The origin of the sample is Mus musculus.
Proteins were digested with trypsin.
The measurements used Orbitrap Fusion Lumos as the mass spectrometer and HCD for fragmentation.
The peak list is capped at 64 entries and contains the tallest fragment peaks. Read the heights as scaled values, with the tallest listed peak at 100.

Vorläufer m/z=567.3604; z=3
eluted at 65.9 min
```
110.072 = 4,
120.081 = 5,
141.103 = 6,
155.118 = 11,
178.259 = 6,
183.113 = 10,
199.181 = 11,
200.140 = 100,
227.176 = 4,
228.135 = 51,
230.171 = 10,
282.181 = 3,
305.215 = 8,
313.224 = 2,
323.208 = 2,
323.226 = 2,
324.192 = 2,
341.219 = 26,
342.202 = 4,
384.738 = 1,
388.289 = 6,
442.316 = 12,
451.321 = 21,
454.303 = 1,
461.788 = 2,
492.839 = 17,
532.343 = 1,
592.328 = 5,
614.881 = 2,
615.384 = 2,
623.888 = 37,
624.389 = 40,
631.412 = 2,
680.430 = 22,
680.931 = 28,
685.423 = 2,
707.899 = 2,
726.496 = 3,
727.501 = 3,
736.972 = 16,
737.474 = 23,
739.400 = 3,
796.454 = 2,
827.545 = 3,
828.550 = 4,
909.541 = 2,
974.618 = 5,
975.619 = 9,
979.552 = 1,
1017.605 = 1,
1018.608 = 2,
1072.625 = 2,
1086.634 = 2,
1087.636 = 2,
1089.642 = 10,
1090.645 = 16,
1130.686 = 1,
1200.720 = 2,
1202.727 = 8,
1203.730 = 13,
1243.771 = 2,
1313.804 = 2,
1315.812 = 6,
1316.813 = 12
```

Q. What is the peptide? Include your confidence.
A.
1. NILIDFTK(+304.21)K(+304.21) | 0.99

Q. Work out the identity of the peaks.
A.
451.321 y1
442.316 y2^2+
492.839 y3^2+
623.888 y5^2+
680.430 y6^2+
736.972 y7^2+
228.135 b2
341.219 b3
454.303 b4
614.881 y5-H2O^2+
323.208 b3-H2O
324.192 b3-NH3
200.140 a2
313.224 a3
199.181 int. IL-CO
227.176 int. IL
342.202 int. LID
796.454 int. DFTK(+304.21)
120.081 Imm-F
305.215 whole tag
615.384 y5-H2O^2+ iso1
624.389 y5^2+ iso1
680.931 y6^2+ iso1
737.474 y7^2+ iso1

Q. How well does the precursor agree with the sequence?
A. Calculated m/z: 567.3583; error: +3.8 ppm.

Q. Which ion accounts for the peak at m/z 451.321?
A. m/z 451.321: y1, the last residue (K), charge 1+.

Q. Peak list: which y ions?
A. y1, y2, y3, y5, y6 and y7.